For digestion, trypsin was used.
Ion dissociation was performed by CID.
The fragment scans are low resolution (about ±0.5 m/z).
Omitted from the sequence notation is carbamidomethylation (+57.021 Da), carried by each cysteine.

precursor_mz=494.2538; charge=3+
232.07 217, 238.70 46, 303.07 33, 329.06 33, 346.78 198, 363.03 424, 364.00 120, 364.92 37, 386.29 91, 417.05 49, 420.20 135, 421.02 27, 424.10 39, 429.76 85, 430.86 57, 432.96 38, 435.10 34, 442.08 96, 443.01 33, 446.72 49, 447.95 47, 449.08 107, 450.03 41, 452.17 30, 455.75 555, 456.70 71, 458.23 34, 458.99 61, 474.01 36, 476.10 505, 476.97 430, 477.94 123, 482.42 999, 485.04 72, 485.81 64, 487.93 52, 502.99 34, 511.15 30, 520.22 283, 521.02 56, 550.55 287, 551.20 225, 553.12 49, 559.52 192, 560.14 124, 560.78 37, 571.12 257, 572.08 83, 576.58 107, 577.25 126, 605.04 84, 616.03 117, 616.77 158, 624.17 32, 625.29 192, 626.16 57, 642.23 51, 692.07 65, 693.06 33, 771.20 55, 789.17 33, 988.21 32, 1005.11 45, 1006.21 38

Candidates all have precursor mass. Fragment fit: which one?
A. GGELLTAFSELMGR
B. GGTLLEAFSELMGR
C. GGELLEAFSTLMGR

GGTLLEAFSELMGR, option B. The number of matched b and y ions is 14 for A, 18 for B and 7 for C.

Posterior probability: 0.99
Labelled peaks:
232.07: y2
303.07: y5++
329.06: b4
346.78: y6++
363.03: y3
364.00: y3 13C
386.29: b8-H2O++
420.20: y7++
424.10: b5-H2O
429.76: b9-H2O++
442.08: b5
443.01: b5 13C
455.75: y8++
476.10: y4
520.22: y9++
550.55: b11-H2O++
553.12: b6-H2O
559.52: b11++
571.12: b6
572.08: b6 13C
577.25: y10++
605.04: y5
625.29: b12++
642.23: b7